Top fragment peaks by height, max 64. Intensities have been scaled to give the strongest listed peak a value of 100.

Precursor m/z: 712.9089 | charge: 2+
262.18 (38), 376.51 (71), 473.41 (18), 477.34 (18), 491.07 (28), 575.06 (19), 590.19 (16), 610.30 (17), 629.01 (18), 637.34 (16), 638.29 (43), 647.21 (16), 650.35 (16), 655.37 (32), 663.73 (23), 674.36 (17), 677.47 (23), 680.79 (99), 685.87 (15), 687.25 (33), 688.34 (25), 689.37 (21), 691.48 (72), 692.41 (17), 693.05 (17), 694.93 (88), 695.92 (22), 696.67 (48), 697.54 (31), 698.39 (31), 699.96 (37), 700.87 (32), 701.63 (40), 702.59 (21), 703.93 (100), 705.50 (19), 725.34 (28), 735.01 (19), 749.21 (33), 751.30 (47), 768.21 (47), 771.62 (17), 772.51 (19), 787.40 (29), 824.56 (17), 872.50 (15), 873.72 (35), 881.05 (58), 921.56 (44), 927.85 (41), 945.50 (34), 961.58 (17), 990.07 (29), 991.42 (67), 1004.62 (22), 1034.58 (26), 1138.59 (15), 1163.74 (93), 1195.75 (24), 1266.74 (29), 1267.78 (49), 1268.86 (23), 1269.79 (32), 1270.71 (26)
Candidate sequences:
* [TMT6plex]-GFGFIK[Acetyl]LESR	confident
PTMs: a TMT 6/10/11-plex tag on the N-terminus and acetylation on K6
Chemical formula: C64[13C]4H106N15[15N]O17
Precursor error: +0.4 ppm
Share of listed intensity explained: 27%
Protein match: Splicing factor, proline- and glutamine-rich (SFPQ, P23246)
Residues: 333-342
Protein's organism: Homo sapiens
Precursor neutral mass: 1423.803 Da
Peaks accounted for: 262.18 [y2], 473.41 [b3-H2O], 491.07 [b3], 610.30 [a4], 638.29 [b4], 674.36 [y5], 703.93 [precursor-H2O²⁺], 751.30 [b5], 787.40 [y6], 921.56 [b6], 991.42 [y8], 1034.58 [b7], 1138.59 [y9], 1163.74 [b8]

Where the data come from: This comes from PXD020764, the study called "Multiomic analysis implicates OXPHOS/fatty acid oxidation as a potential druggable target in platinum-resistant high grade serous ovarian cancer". Species of origin: Homo sapiens. Paired high grade serous ovarian cancer cell lines taken from three patients before and after acquiring platinum resistance were treated with carboplatin (8 and 24 hours) or vehicle, in biological triplicate, and profiled by multiomics to find pathways linked to resistance. These runs are the acetylome of the cell lines, multiplexed as six TMT-10plex groups, each with a pooled bridge channel. Peptides were generated by digestion with trypsin. The measurements used Orbitrap Fusion as the mass spectrometer and CID for fragmentation. Fragments were measured at unit resolution, so match them within 0.5 m/z.